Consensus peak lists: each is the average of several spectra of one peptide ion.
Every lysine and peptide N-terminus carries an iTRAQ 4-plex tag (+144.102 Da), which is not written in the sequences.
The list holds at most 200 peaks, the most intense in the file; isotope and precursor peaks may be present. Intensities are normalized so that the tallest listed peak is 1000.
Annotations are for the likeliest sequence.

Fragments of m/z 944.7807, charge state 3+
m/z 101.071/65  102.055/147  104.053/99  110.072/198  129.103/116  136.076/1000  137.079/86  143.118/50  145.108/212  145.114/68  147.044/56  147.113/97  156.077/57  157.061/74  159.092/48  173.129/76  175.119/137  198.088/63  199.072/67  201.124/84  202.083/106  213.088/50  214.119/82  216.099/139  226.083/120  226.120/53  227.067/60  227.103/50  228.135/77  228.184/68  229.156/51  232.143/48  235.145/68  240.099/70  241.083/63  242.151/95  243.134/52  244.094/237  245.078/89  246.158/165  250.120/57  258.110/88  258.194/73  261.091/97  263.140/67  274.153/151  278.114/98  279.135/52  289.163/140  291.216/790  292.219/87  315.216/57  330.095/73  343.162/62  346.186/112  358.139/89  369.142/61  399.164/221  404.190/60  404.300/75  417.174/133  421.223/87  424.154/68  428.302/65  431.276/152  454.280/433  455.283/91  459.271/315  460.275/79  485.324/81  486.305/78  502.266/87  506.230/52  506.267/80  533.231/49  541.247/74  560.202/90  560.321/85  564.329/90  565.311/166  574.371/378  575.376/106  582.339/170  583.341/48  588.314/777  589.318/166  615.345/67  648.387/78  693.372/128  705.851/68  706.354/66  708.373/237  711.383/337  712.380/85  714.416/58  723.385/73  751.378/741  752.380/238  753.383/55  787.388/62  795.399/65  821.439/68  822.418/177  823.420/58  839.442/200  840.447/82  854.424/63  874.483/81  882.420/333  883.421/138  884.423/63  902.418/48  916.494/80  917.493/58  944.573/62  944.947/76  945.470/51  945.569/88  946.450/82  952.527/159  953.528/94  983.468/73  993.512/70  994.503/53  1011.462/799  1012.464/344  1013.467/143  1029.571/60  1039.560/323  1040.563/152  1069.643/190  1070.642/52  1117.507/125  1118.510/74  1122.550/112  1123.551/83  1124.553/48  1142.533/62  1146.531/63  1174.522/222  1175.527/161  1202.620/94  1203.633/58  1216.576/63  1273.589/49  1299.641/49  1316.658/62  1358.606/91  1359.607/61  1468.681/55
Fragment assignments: 101.071 (immonium Q), 102.055 (immonium E), 104.053 (immonium M), 136.076 (immonium Y), 137.079 (immonium Y isotope), 145.108 (cleaved tag), 173.129 (int(SL-CO)), 201.124 (int(SL)), 214.119 (int(VN)), 216.099 (int(NE-CO)), 226.083 (int(NE-H2O)), 228.135 (int(NL)), 232.143 (b1), 235.145 (int(YV-CO)), 240.099 (int(QE-H2O)), 242.151 (int(LQ)), 243.134 (int(LE)), 244.094 (int(NE)), 250.120 (int(NY-CO)), 258.110 (int(QE)), 261.091 (int(ME)), 263.140 (int(YV)), 278.114 (int(NY)), 291.216 (y1), 292.219 (y1 isotope), 343.162 (int(VNE)), 346.186 (b2), 358.139 (int(NEN)), 424.154 (int(EYM)), 431.276 (a3), 454.280 (y2), 455.283 (y2 isotope), 459.271 (b3), 460.275 (b3 isotope), 506.230 (int(EYVN)), 560.321 (a4), 564.329 (y3-H2O), 565.311 (y3-NH3), 582.339 (y3), 583.341 (y3 isotope), 588.314 (b4), 589.318 (b4 isotope), 693.372 (y4-H2O), 711.383 (y4), 712.380 (y4 isotope), 723.385 (a5), 751.378 (b5), 752.380 (b5 isotope), 753.383 (b5 2nd isotope), 822.418 (y5-NH3), 823.420 (y5-NH3 isotope), 839.442 (y5), 840.447 (y5 isotope), 854.424 (a6), 882.420 (b6), 883.421 (b6 isotope), 884.423 (b6 2nd isotope), 952.527 (y6), 953.528 (y6 isotope), 983.468 (a7), 1011.462 (b7), 1012.464 (b7 isotope), 1013.467 (b7 2nd isotope), 1039.560 (y7), 1040.563 (y7 isotope), 1146.531 (a8), 1174.522 (b8), 1175.527 (b8 isotope), 1202.620 (y8), 1203.633 (y8 isotope), 1273.589 (b9), 1299.641 (y9-NH3), 1316.658 (y9)
Likeliest peptide: SNLEYMEYVNENYSLQEQYK 0.99
Calculated mass: 2831.3204 Da
Residues whose order the peaks leave open: N10-E11

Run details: Sample from Plasmodium falciparum. The method of fragmentation was HCD.